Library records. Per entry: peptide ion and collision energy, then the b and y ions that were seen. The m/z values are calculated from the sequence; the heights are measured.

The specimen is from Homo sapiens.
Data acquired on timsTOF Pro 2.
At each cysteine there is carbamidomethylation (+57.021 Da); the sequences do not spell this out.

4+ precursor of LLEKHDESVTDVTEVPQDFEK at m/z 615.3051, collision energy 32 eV
382.185 49% y(6)(2+), 423.224 44% y(3), 484.313 57% b(4), 538.251 75% y(4), 576.798 48% b(10)(2+)
634.312 90% b(11)(2+), 666.309 59% y(5), 734.370 59% b(13)(2+), 736.399 17% b(6), 763.362 100% y(6)
797.386 32% y(14)(2+), 848.425 27% b(15)(2+), 865.441 7% b(7), 952.473 7% b(8), 991.473 26% y(8)
1051.542 51% b(9), 1267.616 62% b(11)

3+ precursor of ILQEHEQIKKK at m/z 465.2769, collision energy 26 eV
275.208 54% y(2), 403.303 58% y(3), 455.777 54% y(7)(2+), 516.387 66% y(4), 520.298 17% y(8)(2+)
584.328 100% y(9)(2+), 640.870 80% y(10)(2+), 644.445 49% y(5), 773.488 64% y(6), 878.437 98% b(7)
910.547 62% y(7), 1039.589 21% y(8), 1167.648 31% y(9)

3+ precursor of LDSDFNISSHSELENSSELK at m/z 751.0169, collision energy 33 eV
260.197 53% y(2), 316.150 47% b(3), 389.239 81% y(3), 431.177 60% b(4), 476.271 55% y(4)
558.751 72% b(10)(2+), 563.304 55% y(5), 578.246 24% b(5), 666.789 66% b(12)(2+), 677.346 50% y(6)
680.323 81% y(12)(2+), 692.289 61% b(6), 723.839 100% y(13)(2+), 787.852 76% b(14)(2+), 805.373 30% b(7)
806.389 33% y(7), 837.402 42% y(15)(2+), 910.937 74% y(16)(2+), 919.473 27% y(8), 968.450 72% y(17)(2+)
979.437 56% b(9), 1011.966 97% y(18)(2+), 1069.480 38% y(19)(2+), 1135.548 35% y(10), 1272.607 45% y(11)

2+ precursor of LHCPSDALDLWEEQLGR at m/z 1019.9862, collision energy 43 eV
251.150 47% b(2), 411.181 100% b(3), 602.326 34% y(5), 710.293 47% b(6), 731.368 47% y(6)
781.330 45% b(7), 917.448 16% y(7), 1009.441 17% b(9), 1030.532 38% y(8), 1145.559 37% y(9)
1308.604 19% b(11), 1444.707 16% y(12)

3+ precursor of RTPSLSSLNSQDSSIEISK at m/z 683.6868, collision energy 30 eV
234.145 60% y(2), 347.229 23% y(3), 421.740 90% b(8)(2+), 439.727 55% y(8)(2+), 442.241 20% b(4)
478.762 42% b(9)(2+), 522.278 100% b(10)(2+), 555.325 64% b(5), 589.356 56% y(5), 604.294 88% y(11)(2+)
642.357 31% b(6), 660.836 31% y(12)(2+), 676.388 26% y(6), 729.389 46% b(7), 763.420 33% y(7)
804.410 39% y(15)(2+), 842.473 55% b(8), 878.447 55% y(8), 956.516 55% b(9), 1006.505 13% y(9)
1093.537 16% y(10), 1207.580 41% y(11)

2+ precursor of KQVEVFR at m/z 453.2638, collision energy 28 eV
257.161 7% b(2), 322.187 8% y(2), 356.229 7% b(3), 421.256 16% y(3), 485.272 8% b(4)
550.298 33% y(4), 584.340 5% b(5), 649.367 100% y(5), 777.425 46% y(6)

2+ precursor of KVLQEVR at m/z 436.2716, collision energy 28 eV
228.171 15% b(2), 274.187 26% y(2), 403.230 9% y(3), 531.289 25% y(4), 644.373 100% y(5)
743.441 48% y(6)

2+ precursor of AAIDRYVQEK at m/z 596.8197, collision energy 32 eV
404.214 43% y(3), 503.282 44% y(4), 527.294 31% b(5), 666.346 43% y(5), 690.357 49% b(6)
789.425 54% b(7), 822.447 14% y(6), 917.484 100% b(8), 937.474 46% y(7), 1046.526 28% b(9)
1050.558 36% y(8), 1121.595 12% y(9)